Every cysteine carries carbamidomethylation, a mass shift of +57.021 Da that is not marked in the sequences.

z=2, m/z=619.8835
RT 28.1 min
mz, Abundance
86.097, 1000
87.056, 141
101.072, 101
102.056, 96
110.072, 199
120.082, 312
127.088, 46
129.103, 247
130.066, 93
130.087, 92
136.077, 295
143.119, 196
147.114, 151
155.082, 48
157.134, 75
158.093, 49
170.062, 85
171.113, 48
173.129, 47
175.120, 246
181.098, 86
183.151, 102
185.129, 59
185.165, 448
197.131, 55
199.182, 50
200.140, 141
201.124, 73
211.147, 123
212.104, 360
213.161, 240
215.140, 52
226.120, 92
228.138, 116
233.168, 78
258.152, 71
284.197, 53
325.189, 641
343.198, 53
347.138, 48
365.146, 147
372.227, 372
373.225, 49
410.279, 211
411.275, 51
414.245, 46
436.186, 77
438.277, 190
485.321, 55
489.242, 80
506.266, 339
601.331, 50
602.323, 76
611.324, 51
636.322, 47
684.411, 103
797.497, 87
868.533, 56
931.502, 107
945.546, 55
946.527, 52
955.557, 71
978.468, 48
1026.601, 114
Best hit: VIASALAQIPQK, probability 0.99
Chemical formula: C56H99N15O16
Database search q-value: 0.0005
Protein: UDP-glucuronosyltransferase 2B7 (UGT2B7, P16662)
Residues: 323-334
Taxon: Homo sapiens
Observed mass: 1237.752 Da
Interpreted peaks: 86.10 -> imm(L/I), 101.07 -> imm(Q), 129.10 -> y1-H2O, 130.09 -> y1-NH3, 147.11 -> y1, 185.17 -> a2, 213.16 -> b2, 284.20 -> b3, 343.20 -> int. IASA, 372.23 -> y3, 684.41 -> y6, 797.50 -> y7, 868.53 -> y8, 955.56 -> y9, 1026.60 -> y10

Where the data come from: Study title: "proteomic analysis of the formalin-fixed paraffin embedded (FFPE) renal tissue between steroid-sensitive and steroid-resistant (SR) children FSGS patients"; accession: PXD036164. Sample origin: Homo sapiens. Experimental condition: material: kidney biopsy, formalin-fixed paraffin-embedded; clinical group: focal segmental glomerulosclerosis (children). Proteolysis: trypsin. The instrument in this experiment was Q Exactive HF; ions were fragmented by HCD.